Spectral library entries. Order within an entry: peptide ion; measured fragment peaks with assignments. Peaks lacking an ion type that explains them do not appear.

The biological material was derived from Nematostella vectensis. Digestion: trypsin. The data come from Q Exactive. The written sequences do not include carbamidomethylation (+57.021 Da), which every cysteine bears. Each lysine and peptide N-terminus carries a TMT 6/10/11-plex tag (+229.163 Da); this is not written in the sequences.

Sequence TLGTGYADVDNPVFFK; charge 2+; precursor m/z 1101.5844
120.080 [4] = F immonium
136.074 [8] = Y immonium
169.131 [7] = int PV-CO
187.106 [2] = int DV-CO
197.126 [5] = int PV
212.101 [2] = int NP
215.100 [2] = int DV
230.167 [100] = tag ion
303.219 [13] = a1
311.168 [2] = int NPV
329.141 [2] = int VDN
331.213 [44] = b1
344.192 [4] = int PVF
359.244 [2] = y1-NH3
376.271 [55] = y1
401.162 [2] = int ADVD
407.150 [2] = int GYAD
416.302 [8] = a2
426.286 [4] = b2-H2O
444.296 [26] = b2
473.323 [2] = a3
501.317 [20] = b3
523.337 [40] = y2
574.369 [8] = a4
584.352 [2] = b4-H2O
602.363 [17] = b4
631.390 [1] = a5
641.375 [2] = b5-H2O
659.384 [17] = b5
670.404 [47] = y3
769.470 [4] = y4
794.450 [12] = a6
822.445 [20] = b6
865.490 [2] = a7
866.522 [35] = y5
893.481 [13] = b7
980.564 [24] = y6
990.499 [4] = b8-H2O
1008.508 [39] = b8
1095.588 [6] = y7
1107.575 [8] = b9
1194.658 [7] = y8
1204.594 [3] = b10-H2O
1222.600 [26] = b10
1309.674 [5] = y9
1318.633 [3] = b11-H2O
1336.641 [20] = b11
1380.722 [4] = y10
1433.690 [5] = b12
1532.761 [4] = b13
1600.791 [2] = y12
ID confidence: 90%

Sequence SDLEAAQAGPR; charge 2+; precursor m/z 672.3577
101.071 [8] = Q immonium
102.055 [11] = E immonium
112.086 [17] = R-NH3 immonium
157.108 [6] = y1-H2O
158.092 [15] = y1-NH3
175.118 [27] = y1
230.169 [100] = tag ion
255.144 [40] = y2-NH3
271.139 [7] = int AAQ
272.170 [13] = y2
289.206 [14] = a1
312.166 [37] = y3-NH3
317.201 [16] = b1
329.192 [14] = y3
383.202 [18] = y4-NH3
400.229 [12] = y4
432.228 [66] = b2
545.311 [10] = b3
599.323 [7] = y6
670.358 [22] = y7
745.390 [33] = b5
799.401 [6] = y8
816.426 [29] = b6
912.487 [19] = y9
944.484 [13] = b7
1015.519 [7] = b8
1027.511 [6] = y10
ID confidence: 99%

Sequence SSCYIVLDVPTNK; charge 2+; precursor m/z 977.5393
133.042 [5] = C(cam) immonium
136.075 [3] = Y immonium
213.159 [2] = int IV
230.169 [72] = tag ion
289.206 [6] = a1
317.201 [13] = b1
328.185 [2] = int VLD
376.239 [4] = a2
376.274 [22] = y1
386.223 [1] = b2-H2O
404.233 [9] = b2
411.131 [2] = int SCY
473.291 [2] = y2-NH3
490.317 [14] = y2
524.215 [2] = int SCYI
536.269 [7] = a3
564.263 [22] = b3
591.363 [5] = y3
670.405 [4] = y4-H2O
671.388 [3] = y4-NH3
688.416 [100] = y4
699.330 [17] = a4
727.325 [41] = b4
769.474 [2] = y5-H2O
787.483 [42] = y5
812.414 [14] = a5
840.408 [52] = b5
902.510 [17] = y6
911.482 [4] = a6
939.477 [40] = b6
1015.594 [20] = y7
1052.561 [17] = b7
1114.663 [15] = y8
1149.579 [2] = b8-H2O
1167.588 [72] = b8
1227.745 [5] = y9
1238.660 [4] = a9
1266.655 [20] = b9
1390.811 [3] = y10
1637.863 [2] = y12
ID confidence: 99%

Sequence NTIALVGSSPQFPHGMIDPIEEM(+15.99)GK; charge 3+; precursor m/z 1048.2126
101.071 [7] = Q immonium
110.071 [22] = H immonium
120.081 [20] = F immonium
195.087 [4] = int HG
198.123 [5] = int PQ-CO
207.123 [26] = int PH-CO
226.118 [51] = int PQ
230.169 [67] = tag ion
235.118 [46] = int PH
292.139 [11] = int PHG
295.139 [4] = int SPQ-H2O
313.149 [6] = int SPQ
344.212 [15] = b1
373.186 [11] = int PQF
376.274 [22] = y1
382.186 [5] = int FPH
417.264 [6] = a2
423.179 [11] = int PHGM
433.295 [22] = y2
445.259 [26] = b2
516.332 [19] = y3-CH4SO
530.347 [8] = a3
536.262 [7] = int PHGMI
540.333 [4] = b3-H2O
558.343 [29] = b3
580.333 [4] = y3
629.380 [55] = b4
645.375 [14] = y4-CH4SO
651.289 [23] = int PHGMID
709.371 [8] = y4
714.470 [6] = a5
742.463 [89] = b5
774.421 [12] = y5-CH4SO
813.539 [5] = a6
838.416 [6] = y5
841.530 [80] = b6
898.554 [22] = b7
967.579 [6] = b8-H2O
984.552 [100] = y7-CH4SO
1026.885 [11] = p-CH4SO 3+
1044.618 [5] = a9
1054.606 [37] = b9-H2O
1072.616 [33] = b9
1099.578 [25] = y8-CH4SO
1163.580 [10] = y8
1212.660 [13] = y9-CH4SO
1276.656 [6] = y9
1297.728 [21] = b11
1343.699 [8] = y10-CH4SO
1400.719 [23] = y11-CH4SO
1416.805 [9] = a12
1444.792 [22] = b12
1464.726 [8] = y11
1537.783 [17] = y12-CH4SO
1601.782 [5] = y12
1634.834 [27] = y13-CH4SO
1678.903 [12] = b14
1698.843 [6] = y13
1735.925 [17] = b15
1781.897 [6] = y14-CH4SO
1838.970 [6] = a16
1866.964 [11] = b16
1980.050 [4] = b17
2007.010 [4] = y16-CH4SO
2078.065 [6] = b18-NH3
ID confidence: 99%

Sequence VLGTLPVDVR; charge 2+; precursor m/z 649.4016
112.085 [1] = R-NH3 immonium
158.090 [4] = y1-NH3
169.131 [2] = int PV-CO
175.117 [20] = y1
187.105 [1] = int VD-CO
197.126 [2] = int PV
215.100 [1] = int VD
230.167 [26] = tag ion
257.157 [5] = y2-NH3
274.184 [100] = y2
301.240 [13] = a1
312.151 [8] = int PVD
329.234 [16] = b1
372.183 [1] = y3-NH3
411.219 [1] = int PVDV
414.323 [2] = a2
442.317 [8] = b2
499.338 [4] = b3
568.303 [2] = y5-NH3
572.391 [2] = a4
582.375 [2] = b4-H2O
585.328 [3] = y5
600.384 [17] = b4
640.393 [1] = p-H2O 2+
685.472 [4] = a5
695.456 [5] = b5-H2O
698.412 [1] = y6
713.466 [18] = b5
856.478 [5] = y8
909.590 [2] = b7
969.561 [9] = y9
1024.610 [20] = b8
ID confidence: 99%